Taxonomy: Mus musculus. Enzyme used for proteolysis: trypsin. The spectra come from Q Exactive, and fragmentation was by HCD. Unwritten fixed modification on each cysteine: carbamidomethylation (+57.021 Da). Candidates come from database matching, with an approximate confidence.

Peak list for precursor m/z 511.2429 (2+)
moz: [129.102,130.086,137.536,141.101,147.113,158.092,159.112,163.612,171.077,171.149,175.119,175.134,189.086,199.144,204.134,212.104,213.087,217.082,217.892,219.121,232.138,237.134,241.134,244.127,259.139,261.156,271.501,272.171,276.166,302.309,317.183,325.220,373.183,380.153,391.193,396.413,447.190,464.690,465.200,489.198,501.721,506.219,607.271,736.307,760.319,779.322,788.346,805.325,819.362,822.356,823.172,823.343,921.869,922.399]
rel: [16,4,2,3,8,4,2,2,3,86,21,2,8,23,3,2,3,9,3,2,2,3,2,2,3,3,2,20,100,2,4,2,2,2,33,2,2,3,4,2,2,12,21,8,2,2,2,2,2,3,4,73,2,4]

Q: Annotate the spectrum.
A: y1 +R 175.119, y2 +T 276.166, y3 +D 391.193, y4 +N[Deamidated] 506.219, y5 +T 607.271, y6 +E 736.307, y7 +S 823.343, b2 +VV 199.144, y1-NH3 158.092, y2-NH3 259.139, y3-H2O 373.183, y4-NH3 489.198, y7-H2O 805.325, a2 171.149, SE-CO internal 189.086, SE internal 217.082

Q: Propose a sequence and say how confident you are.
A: VVSETN[Deamidated]DTR (confidence 99%)